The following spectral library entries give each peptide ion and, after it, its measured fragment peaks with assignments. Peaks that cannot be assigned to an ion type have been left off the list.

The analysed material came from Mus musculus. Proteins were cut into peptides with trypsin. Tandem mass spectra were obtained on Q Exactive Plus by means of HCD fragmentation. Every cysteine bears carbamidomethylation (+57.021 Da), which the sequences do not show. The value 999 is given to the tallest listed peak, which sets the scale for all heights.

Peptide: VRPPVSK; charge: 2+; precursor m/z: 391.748
60.045 [167] "imm. S"
70.066 [999] "imm. P"
72.081 [809] "imm. V"
84.081 [874] "imm. K-NH3"
101.108 [82] "imm. K"
129.102 [998] "y(1)-H2O"
130.086 [482] "y(1)-NH3"
147.113 [627] "y(1)"
195.113 [82] "int PP"
197.128 [56] "int PV"
216.134 [274] "y(2)-H2O"
217.118 [55] "y(2)-NH3"
225.645 [135] "b(4) 2+"
234.145 [669] "y(2)"
239.150 [610] "b(2)-NH3"
256.177 [392] "b(2)"
294.180 [60] "int PPV"
353.229 [242] "b(3)"
382.745 [85] "parent-H2O 2+"
430.269 [55] "y(4)"
509.310 [66] "y(5)-H2O"
521.356 [695] "a(5)"
527.319 [316] "y(5)"
549.351 [551] "b(5)"
608.389 [142] "a(6)"
618.373 [80] "b(6)-H2O"
636.383 [264] "b(6)"
Reliability: high

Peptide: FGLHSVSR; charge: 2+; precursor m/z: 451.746
72.081 [176] "imm. V"
86.097 [999] "imm. L/I"
110.071 [402] "imm. H"
112.087 [42] "imm. R-NH3"
120.081 [280] "imm. F"
158.092 [46] "y(1)-NH3"
175.119 [214] "y(1)"
177.102 [36] "a(2)"
205.097 [95] "b(2)"
245.124 [38] "y(2)-NH3"
251.149 [71] "int LH"
262.151 [124] "y(2)"
284.153 [156] "y(5)-H2O 2+"
293.158 [467] "y(5) 2+"
349.700 [52] "y(6) 2+"
361.221 [65] "y(3)"
369.205 [32] "y(7)-H2O 2+"
378.211 [169] "y(7) 2+"
442.740 [51] "parent-H2O 2+"
448.250 [469] "y(4)"
585.309 [295] "y(5)"
755.417 [52] "y(7)"
Reliability: very high

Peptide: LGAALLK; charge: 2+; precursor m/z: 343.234
84.081 [122] "imm. K-NH3"
86.097 [999] "imm. L/I"
129.102 [166] "y(1)-H2O"
130.086 [75] "y(1)-NH3"
147.113 [148] "y(1)"
157.133 [47] "int AL-CO"
171.113 [15] "b(2)"
185.128 [52] "int AL"
199.180 [54] "int LL-CO"
200.103 [22] "int GAA"
227.175 [19] "int LL"
242.150 [38] "b(3)"
242.186 [33] "y(2)-H2O"
260.196 [110] "y(2)"
295.175 [13] "b(4)-H2O"
313.186 [64] "b(4)"
373.281 [23] "y(3)"
444.318 [85] "y(4)"
555.349 [69] "y(6)-NH3"
572.376 [67] "y(6)"
Reliability: very high

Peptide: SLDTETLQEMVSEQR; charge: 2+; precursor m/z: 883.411
173.128 [840] "a(2)"
175.119 [807] "y(1)"
199.070 [134] "int DT-H2O"
201.123 [710] "b(2)"
217.081 [171] "int DT"
242.150 [256] "int LQ"
303.177 [224] "y(2)"
502.222 [127] "y(4)-NH3"
519.251 [791] "y(4)"
618.319 [228] "y(5)"
749.363 [581] "y(6)"
878.405 [766] "y(7)"
1006.465 [989] "y(8)"
1119.535 [654] "y(9)"
1220.589 [999] "y(10)"
1450.671 [188] "y(12)"
Reliability: high

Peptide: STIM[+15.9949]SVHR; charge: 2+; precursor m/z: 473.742
72.081 [140] "imm. V"
74.061 [106] "imm. T"
86.097 [999] "imm. L/I"
110.072 [154] "imm. H"
112.087 [52] "imm. R-NH3"
161.092 [169] "a(2)"
171.076 [59] "b(2)-H2O"
175.119 [338] "y(1)"
189.087 [220] "b(2)"
284.160 [135] "b(3)-H2O"
312.178 [135] "y(2)"
323.162 [97] "y(5) 2+"
347.704 [80] "y(6)-CH4SO 2+"
379.702 [149] "y(6) 2+"
411.247 [64] "y(3)"
464.734 [45] "parent-H2O 2+"
465.233 [282] "parent-NH3 2+"
498.278 [405] "y(4)"
581.316 [424] "y(5)-CH4SO"
645.314 [364] "y(5)"
694.402 [180] "y(6)-CH4SO"
758.398 [119] "y(6)"
Reliability: very high